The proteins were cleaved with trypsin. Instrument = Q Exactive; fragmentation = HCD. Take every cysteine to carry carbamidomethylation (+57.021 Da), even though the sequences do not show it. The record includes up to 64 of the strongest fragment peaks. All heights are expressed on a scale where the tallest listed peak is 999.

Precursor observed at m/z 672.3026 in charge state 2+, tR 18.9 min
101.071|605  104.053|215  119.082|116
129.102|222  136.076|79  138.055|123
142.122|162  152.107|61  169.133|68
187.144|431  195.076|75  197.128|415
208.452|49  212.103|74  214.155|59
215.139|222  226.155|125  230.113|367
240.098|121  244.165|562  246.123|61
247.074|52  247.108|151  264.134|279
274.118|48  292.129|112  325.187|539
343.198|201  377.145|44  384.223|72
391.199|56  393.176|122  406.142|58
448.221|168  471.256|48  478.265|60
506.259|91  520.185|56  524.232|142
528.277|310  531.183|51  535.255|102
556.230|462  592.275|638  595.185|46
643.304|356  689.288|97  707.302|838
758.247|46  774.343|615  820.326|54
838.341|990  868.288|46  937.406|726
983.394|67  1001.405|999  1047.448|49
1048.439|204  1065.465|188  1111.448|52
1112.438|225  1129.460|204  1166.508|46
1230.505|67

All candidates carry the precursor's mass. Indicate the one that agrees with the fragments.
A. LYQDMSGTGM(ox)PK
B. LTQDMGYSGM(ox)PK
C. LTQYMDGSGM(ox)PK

C. b and y ions that find a matching peak: 4 for A, 9 for B and 13 for C.

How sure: 99%
Explained peaks: y9 (1001.41), y8 (838.34), y7 (707.30), y9-CH4SO (937.41), y6 (592.28), y8-CH4SO (774.34), immonium Q (101.07), y2 (244.17), b3-H2O (325.19), y10-H2O++ (556.23), a2 (187.14), b2-H2O (197.13), internal TQ (230.11), y7-CH4SO (643.30), y6-CH4SO (528.28), internal QY-CO (264.13), y10-NH3 (1112.44), y1-H2O (129.10), b2 (215.14), immonium M (104.05), y10 (1129.46), b3 (343.20), y10-CH4SO (1065.47), y4 (448.22), y2-H2O (226.16), internal TQY (393.18), internal QY (292.13), y5 (535.26), y7-H2O (689.29), b4 (506.26), immonium Y (136.08), internal TQ-H2O (212.10), y4-CH4SO (384.22), y9-H2O (983.39), y11 (1230.51), a4 (478.27), y3 (391.20), y8-H2O (820.33), internal MD (247.07), y10-H2O (1111.45), y5-CH4SO (471.26), y11-CH4SO (1166.51)